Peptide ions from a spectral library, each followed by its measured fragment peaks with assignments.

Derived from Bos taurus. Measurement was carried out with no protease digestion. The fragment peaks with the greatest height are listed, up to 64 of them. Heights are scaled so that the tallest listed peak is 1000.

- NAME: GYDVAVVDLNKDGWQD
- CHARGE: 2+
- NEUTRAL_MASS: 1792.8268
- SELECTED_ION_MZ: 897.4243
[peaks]
110.071: 24
112.573: 23
118.594: 27
120.080: 28
126.332: 30
128.213: 27
129.102: 72
132.860: 30
135.033: 27
136.075: 33 <imm(Y)>
159.091: 44 <imm(W)>
160.071: 32
161.404: 34
174.012: 30
193.097: 48 <a2>
194.020: 42
199.259: 36
221.092: 53 <b2>
244.092: 37 <y2-H2O>
245.076: 109 <y2-NH3>
253.327: 49
262.103: 100 <y2>
286.140: 53 <internal-DVA>
291.045: 38
336.118: 374 <b3>
342.342: 39
359.133: 42 <internal-DGW>
385.210: 52 <internal-DVAV>
402.414: 43
407.155: 98
407.190: 89 <a4>
435.187: 204 <b4>
442.231: 47 <internal-VDLN>
461.202: 72
478.228: 65 <a5>
488.211: 72 <b5-H2O>
506.224: 251 <b5>
560.270: 67
577.297: 88 <a6>
605.292: 264 <b6>
608.847: 48
684.145: 53
686.350: 54 <b7-H2O>
748.325: 115 <y6>
758.375: 55
762.594: 60
823.887: 57
862.368: 209 <y7>
865.927: 121
975.452: 158 <y8>
1053.044: 97
1090.479: 420 <y9>
1135.868: 62
1189.542: 1000 <y10>
1233.890: 66
1238.510: 81
1271.569: 71
1288.613: 572 <y11>
1359.651: 387 <y12>
1376.463: 122
1532.737: 249 <b14>
1728.839: 278
//
Confidence: 99%

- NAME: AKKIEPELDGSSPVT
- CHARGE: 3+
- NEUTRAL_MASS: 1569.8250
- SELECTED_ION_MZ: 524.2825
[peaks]
102.055: 98 <y1-H2O>
110.071: 84
115.086: 34
120.065: 381 <y1>
120.080: 234
129.102: 916
130.086: 39
136.075: 311
147.113: 34
159.091: 41
169.133: 87
197.128: 49
200.139: 50 <b2>
201.122: 48 <y2-H2O>
215.138: 33
221.128: 40
227.102: 74
240.133: 34
248.160: 40
292.165: 51
298.174: 79 <y3-H2O>
311.145: 49
316.185: 54 <y3>
340.185: 47 <internal-IEP>
435.270: 84
455.213: 63 <internal-PELD>
520.267: 63
522.177: 82
563.367: 81
570.360: 106 <b5>
582.621: 42
585.195: 44
605.330: 59
668.286: 33
672.374: 33
712.392: 35
796.451: 129 <b7>
839.487: 44
909.536: 33 <b8>
1005.591: 59
1024.563: 151 <b9>
1038.506: 52
1039.023: 69
1047.344: 59
1047.535: 431
1047.612: 141
1081.579: 111 <b10>
1150.606: 189 <b11-H2O>
1168.602: 81 <b11>
1219.631: 299
1237.636: 971 <b12-H2O>
1255.647: 833 <b12>
1279.626: 181
1334.694: 76 <b13-H2O>
1352.695: 150 <b13>
1407.737: 93
1434.768: 72
1451.769: 107 <b14>
1554.796: 199
1655.846: 221
1784.900: 244
1802.910: 1000
1913.986: 166
1931.007: 370
//
Confidence: 99%

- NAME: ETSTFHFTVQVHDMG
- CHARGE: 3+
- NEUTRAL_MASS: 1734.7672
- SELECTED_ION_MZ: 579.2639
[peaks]
102.055: 45 <a1>
110.071: 97 <imm(H)>
120.081: 102 <imm(F)>
129.102: 66
140.070: 117
185.092: 156
186.123: 248
195.076: 45
203.102: 78 <a2>
213.087: 110 <b2-H2O>
214.118: 76
231.097: 74 <b2>
253.092: 50 <internal-HD>
285.134: 99 <internal-FH>
288.202: 144
383.155: 86
459.165: 220 <y4>
463.191: 43
474.266: 66
558.232: 153 <y5>
620.282: 39
668.280: 69 <y6-H2O>
669.266: 124 <y6-NH3>
685.292: 48 <b6-H2O>
686.291: 315 <y6>
703.321: 87
785.358: 188 <y7>
827.401: 43
832.361: 88 <b7-H2O>
869.389: 39
886.407: 145 <y8>
887.399: 39
897.383: 70
915.397: 205
933.408: 340 <b8-H2O>
964.461: 66
1014.469: 58
1033.475: 231 <y9>
1047.527: 51
1058.524: 59
1111.530: 123
1157.578: 75
1170.530: 341 <y10>
1184.581: 44
1212.577: 91
1235.517: 56
1276.569: 281
1299.609: 345
1317.600: 346 <y11>
1375.647: 197
1400.636: 83 <y12-H2O>
1418.649: 271 <y12>
1430.644: 102
1465.745: 94
1469.655: 83
1475.664: 120
1487.665: 103 <y13-H2O>
1505.680: 1000 <y13>
1511.684: 278 <b13-H2O>
1522.709: 822
1524.714: 48
1606.728: 164 <y14>
1631.757: 57
1681.733: 77
//
Confidence: 99%

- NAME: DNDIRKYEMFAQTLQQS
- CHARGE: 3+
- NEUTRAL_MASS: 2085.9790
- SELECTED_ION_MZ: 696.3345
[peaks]
101.071: 123 <imm(Q)>
120.081: 97 <imm(F)>
129.065: 40
129.102: 56
136.075: 55 <imm(Y)>
185.164: 44
216.097: 216 <y2-H2O>
217.082: 181 <y2-NH3>
234.108: 173 <y2>
239.113: 37
240.097: 95
242.149: 47 <internal-LQ>
243.108: 57
249.159: 67
257.123: 61 <internal-QQ>
260.123: 43
314.145: 39
327.129: 52
328.112: 69
344.156: 56 <y3-H2O>
345.103: 42 <b3>
345.140: 63 <y3-NH3>
362.168: 38 <y3>
606.949: 37
690.330: 55 <p-H2O^3+>
694.295: 46
700.832: 51
727.951: 42
757.417: 40
785.369: 38
788.111: 51
798.368: 48 <b13-NH3^2+>
798.868: 99
841.405: 42
844.872: 39
845.894: 46
905.448: 58 <b7>
905.945: 124
927.442: 38 <b15^2+>
948.618: 45
956.725: 55
967.437: 102
1020.210: 38
1022.107: 37
1080.521: 53
1115.505: 42
1151.558: 82
1165.528: 59 <b9>
1262.559: 39
1269.646: 53
1363.220: 39
1383.635: 175 <b11>
1392.706: 145
1484.693: 101
1511.695: 423 <b12>
1594.725: 1000 <b13-H2O>
1612.735: 435 <b13>
1697.831: 158 <a14>
1707.808: 316 <b14-H2O>
1725.813: 410 <b14>
1742.846: 201
1836.876: 142 <b15-NH3>
1853.875: 587 <b15>
1981.940: 177 <b16>
//
Confidence: 99%

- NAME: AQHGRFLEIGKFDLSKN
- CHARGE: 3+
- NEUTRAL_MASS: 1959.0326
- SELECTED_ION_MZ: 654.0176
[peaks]
129.102: 55
133.061: 10 <y1>
200.103: 10 <b2>
431.259: 10
723.357: 11 <y6>
908.480: 22 <y8>
939.478: 76 <b8>
1021.563: 19 <y9>
1052.559: 37 <b9>
1109.569: 17
1237.679: 25 <b11>
1491.827: 11
1499.774: 49 <b13>
1612.849: 42 <b14>
1623.880: 27 <y14>
1628.884: 54
1699.886: 67 <b15>
1743.906: 20 <y15-NH3>
1760.938: 143 <y15>
1809.959: 22 <b16-H2O>
1827.978: 223 <b16>
1845.989: 38
1880.918: 41
1924.993: 48
1943.010: 194
1960.033: 1000 <p>
//
Confidence: 99%